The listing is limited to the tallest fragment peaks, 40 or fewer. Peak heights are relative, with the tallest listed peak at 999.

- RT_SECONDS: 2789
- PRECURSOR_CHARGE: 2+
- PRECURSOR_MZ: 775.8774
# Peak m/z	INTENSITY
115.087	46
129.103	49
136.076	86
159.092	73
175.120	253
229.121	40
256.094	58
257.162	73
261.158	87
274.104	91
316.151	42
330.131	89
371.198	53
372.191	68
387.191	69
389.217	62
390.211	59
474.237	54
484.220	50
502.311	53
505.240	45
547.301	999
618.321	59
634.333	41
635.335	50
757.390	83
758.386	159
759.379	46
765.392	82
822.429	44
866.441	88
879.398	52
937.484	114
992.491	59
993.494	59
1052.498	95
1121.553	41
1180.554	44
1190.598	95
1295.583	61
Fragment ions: 175.120 = y1 | 937.484 = y8 | 1052.498 = y9 | 866.441 = y7 | 765.392 = y6 | 1295.583 = y11 | 390.211 = y3 | 618.321 = y5 | 371.198 = b4 | 115.087 = a2 | 505.240 = y4 | 1180.554 = y10
Plausible peptides:
- AALDQDATFLDTNR (0.99)
Theoretical neutral mass: 1549.7372 Da
Error: +1.9 ppm
Intensity explained: 26%
Protein match: ATP-dependent permease MDL1, mitochondrial (MDL1, P33310)
Species: Saccharomyces cerevisiae
Residues whose order the peaks leave open: A1-L3, T12-N13

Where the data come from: Sampled organism(s): Saccharomyces cerevisiae. Conditions of this sample: material: mitochondria; genotype: fmp40 deletion; method: Orbitrap Exploris 480, DDA positive mode. Proteins were subjected to digestion with trypsin. Fragmentation mode: HCD.